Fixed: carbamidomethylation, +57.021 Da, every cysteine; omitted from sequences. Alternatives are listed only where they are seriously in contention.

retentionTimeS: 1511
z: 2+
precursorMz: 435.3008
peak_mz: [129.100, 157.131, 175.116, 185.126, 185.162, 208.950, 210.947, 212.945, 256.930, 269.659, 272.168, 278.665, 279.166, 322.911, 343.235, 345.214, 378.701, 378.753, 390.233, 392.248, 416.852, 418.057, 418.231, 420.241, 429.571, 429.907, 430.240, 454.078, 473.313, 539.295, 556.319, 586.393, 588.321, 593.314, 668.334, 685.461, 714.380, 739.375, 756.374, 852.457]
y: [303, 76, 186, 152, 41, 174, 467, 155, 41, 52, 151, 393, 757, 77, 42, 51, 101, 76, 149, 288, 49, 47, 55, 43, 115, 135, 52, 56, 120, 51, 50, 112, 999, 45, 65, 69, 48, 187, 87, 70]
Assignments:
a2 157.13
y1 175.12
b2 185.13
y6²⁺ 343.24
y3 345.21
y7²⁺ 378.75
y4 473.31
y5 586.39
y6 685.46
Top hit: IAVIKAVR (probable, 90%)
Formula: C40H76N12O9
Monoisotopic mass: 868.5858 Da
Error: +1.4 ppm
Bonds covered: 6 of 7
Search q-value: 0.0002
Precursor neutral mass: 868.587 Da
Residues whose order the peaks leave open: A6-V7

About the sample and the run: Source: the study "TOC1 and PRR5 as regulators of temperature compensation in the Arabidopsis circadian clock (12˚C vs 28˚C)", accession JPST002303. Source organism: Arabidopsis thaliana. Enzyme: trypsin. Spectra were recorded on Orbitrap Exploris 480 using HCD fragmentation.